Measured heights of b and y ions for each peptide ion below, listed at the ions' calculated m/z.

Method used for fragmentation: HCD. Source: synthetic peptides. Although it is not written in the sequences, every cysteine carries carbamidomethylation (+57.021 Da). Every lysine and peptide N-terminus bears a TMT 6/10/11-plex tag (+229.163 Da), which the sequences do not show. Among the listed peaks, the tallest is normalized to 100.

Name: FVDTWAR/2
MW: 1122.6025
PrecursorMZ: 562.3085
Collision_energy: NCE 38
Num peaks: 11
175.119 93 y1
246.156 9 y2
377.239 26 b1
432.235 8 y3
476.307 17 b2
533.283 100 y4
591.334 95 b3
648.310 9 y5
692.382 53 b4
747.378 17 y6
878.461 18 b5

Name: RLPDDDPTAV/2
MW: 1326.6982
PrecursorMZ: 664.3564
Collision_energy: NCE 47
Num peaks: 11
118.086 12 y1
189.123 6 y2
386.271 30 b1
413.735 100 b5 2+
471.248 90 b6 2+
499.355 5 b2
519.775 7 b7 2+
596.408 2 b3
711.435 15 b4
826.462 19 b5
941.489 24 b6

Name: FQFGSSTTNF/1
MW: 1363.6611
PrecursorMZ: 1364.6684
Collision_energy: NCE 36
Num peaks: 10
280.129 1 y2
377.239 76 b1
505.297 100 b2
652.366 31 b3
709.387 34 b4
796.419 33 b5
883.451 19 b6
984.499 9 b7
1085.547 5 b8
1199.589 4 b9